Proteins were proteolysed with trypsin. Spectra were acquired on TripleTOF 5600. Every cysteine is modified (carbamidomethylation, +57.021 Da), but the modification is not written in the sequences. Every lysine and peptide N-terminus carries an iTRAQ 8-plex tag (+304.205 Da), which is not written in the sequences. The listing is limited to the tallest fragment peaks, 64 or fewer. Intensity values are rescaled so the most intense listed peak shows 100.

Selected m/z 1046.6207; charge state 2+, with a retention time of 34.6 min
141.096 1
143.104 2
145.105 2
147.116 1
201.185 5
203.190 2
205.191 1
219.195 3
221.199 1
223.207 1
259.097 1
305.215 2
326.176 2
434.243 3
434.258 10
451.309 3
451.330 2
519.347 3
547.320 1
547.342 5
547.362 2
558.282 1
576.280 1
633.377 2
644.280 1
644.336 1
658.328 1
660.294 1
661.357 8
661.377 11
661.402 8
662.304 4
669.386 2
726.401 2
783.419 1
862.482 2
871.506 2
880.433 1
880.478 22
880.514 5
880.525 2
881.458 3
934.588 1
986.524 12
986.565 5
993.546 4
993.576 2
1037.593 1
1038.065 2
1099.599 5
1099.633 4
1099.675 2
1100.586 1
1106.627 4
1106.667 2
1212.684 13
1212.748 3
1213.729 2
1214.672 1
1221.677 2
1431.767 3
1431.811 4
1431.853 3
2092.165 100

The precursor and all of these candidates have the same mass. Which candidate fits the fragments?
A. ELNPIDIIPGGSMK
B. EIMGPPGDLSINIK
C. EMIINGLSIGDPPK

The answer is ELNPIDIIPGGSMK, option A.

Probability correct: 0.99
Assigned peaks: y6+ (880.478), b3+ (661.377), b1+ (434.258), b6+ (986.565), b2+ (547.342), b7+ (1099.633), y11+ (1431.811), a2+ (519.347), y7+ (993.576), b5+ (871.506), a3+ (633.377), y9+ (1221.677), y8+ (1106.667), y6-H2O+ (862.482), y4+ (726.401), y3+ (669.386), y5+ (783.419), parent-H2O++ (1037.593)